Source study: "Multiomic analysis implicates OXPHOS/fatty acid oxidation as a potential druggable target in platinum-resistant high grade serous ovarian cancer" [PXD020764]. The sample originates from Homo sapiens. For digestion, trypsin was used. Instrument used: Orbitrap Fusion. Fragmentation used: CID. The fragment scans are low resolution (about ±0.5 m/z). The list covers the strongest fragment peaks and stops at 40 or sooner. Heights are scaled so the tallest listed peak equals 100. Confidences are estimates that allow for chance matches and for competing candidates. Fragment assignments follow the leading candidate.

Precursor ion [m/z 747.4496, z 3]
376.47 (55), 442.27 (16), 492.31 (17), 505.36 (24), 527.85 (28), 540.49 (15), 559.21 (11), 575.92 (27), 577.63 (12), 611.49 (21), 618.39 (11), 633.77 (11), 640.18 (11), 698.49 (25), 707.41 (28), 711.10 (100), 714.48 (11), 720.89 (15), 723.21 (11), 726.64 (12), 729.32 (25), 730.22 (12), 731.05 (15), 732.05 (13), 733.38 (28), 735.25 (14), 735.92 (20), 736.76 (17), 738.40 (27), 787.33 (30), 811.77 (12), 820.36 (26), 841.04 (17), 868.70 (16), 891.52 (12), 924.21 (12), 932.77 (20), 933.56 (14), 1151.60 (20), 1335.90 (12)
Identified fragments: 505.36 y2; 618.39 y3; 733.38 y4; 820.36 y5; 442.27 b2; 540.49 b8(2+); 575.92 b9(2+); 611.49 b10(2+); 711.10 b12(2+); 811.77 b14(2+); 868.70 b15(2+); 924.21 b16-H2O(2+); 376.47 y1 or b5(2+); 891.52 y6 or b7-H2O
Top candidate: (tmt)-LVPVLSAK(ac)AAQASDLEK(tmt) 99%
Modified residues: a TMT 6/10/11-plex tag on the N-terminus, acetylation on K8 and a TMT 6/10/11-plex tag on K17
Theoretical neutral mass: 2239.3193 Da
Error: +3.4 ppm
Explained intensity: 46%
Backbone bonds with an ion: 8 of 16
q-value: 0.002
Measured neutral mass: 2239.327 Da
Order taken from the database: L1-V2, P3-K8, Q11-A12, E16-K17